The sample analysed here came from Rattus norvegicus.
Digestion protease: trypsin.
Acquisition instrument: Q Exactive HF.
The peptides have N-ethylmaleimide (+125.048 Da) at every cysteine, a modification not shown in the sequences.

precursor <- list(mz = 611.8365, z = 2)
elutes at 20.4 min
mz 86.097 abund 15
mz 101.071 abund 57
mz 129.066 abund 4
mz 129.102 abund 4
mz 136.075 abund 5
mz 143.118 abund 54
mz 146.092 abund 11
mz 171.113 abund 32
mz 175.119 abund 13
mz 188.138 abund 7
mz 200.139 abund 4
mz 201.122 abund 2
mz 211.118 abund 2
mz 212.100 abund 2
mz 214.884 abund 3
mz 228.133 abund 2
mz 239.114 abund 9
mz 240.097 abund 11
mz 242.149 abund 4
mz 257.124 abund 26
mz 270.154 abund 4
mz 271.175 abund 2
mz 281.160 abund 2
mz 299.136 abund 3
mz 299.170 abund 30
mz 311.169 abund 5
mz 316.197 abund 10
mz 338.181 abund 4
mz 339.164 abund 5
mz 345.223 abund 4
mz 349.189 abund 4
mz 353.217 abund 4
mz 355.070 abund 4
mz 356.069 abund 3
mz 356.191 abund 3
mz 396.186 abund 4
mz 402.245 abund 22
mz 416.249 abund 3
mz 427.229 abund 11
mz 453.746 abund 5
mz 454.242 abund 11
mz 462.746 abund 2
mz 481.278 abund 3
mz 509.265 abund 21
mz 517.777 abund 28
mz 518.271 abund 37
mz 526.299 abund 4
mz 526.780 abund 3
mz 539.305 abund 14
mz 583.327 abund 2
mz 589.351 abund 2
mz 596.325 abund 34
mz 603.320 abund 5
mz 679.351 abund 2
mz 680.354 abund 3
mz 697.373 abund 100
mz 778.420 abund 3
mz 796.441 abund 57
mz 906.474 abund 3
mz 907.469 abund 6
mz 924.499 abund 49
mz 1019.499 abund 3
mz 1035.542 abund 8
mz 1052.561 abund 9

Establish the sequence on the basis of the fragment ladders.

The precursor is at m/z 611.8365, its charge is 2+, and its neutral mass is 1221.658 Da.

The y series is read from the C-terminus and starts from water plus a proton (19.018):
y1 175.119: +156.101 = R
y3 345.223: +170.104 = maybe A + V, or G + L/I; order not shown
y4 402.245: +57.022 = G
y5 539.305: +137.060 = H
y6 596.325: +57.020 = G
y7 697.373: +101.048 = T
y8 796.441: +99.068 = V
y9 924.499: +128.058 = Q
y10 1052.561: +128.062 = Q
MH+ minus the last y ion: 170.10 = maybe A + V, or G + L/I; order not shown

b series, N-terminal residue first, counted from a proton (1.007):
b2 171.113: +170.106 = maybe A + V, or G + L/I; order not shown
b3 299.170: +128.057 = Q
b4 427.229: +128.059 = Q
b5 526.299: +99.070 = V

That gives (170.106 Da)QQVTGHG(170.104 Da)R; these steps do not settle the rest.

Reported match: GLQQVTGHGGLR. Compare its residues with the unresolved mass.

Gap 170.106 -> GL (170.106)
Gap 170.104 -> GL (170.106)
The peptide's calculated mass is 1221.658 Da.

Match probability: 0.99
Assignments: y7 697.373; y8 796.441; immonium Q 101.071; a2 143.118; y9 924.499; y10-NH3²⁺ 518.271; y6 596.325; b2 171.113; b3 299.170; y10-H2O²⁺ 517.777; QQ internal 257.124; y4 402.245; b5-NH3 509.265; immonium L/I 86.097; y5 539.305; y1 175.119; b4 427.229; y9-NH3²⁺ 454.242; y10 1052.561; y9-NH3 907.469; precursor-NH3²⁺ 603.320; y9-H2O²⁺ 453.746; LQ internal 242.149; y7²⁺ 349.189; QV-CO internal 200.139; b5 526.299; y3 345.223; y10²⁺ 526.780; QQV internal 356.191; a3 271.175; VT internal 201.122; QV internal 228.133; y11²⁺ 583.327; b3-H2O 281.160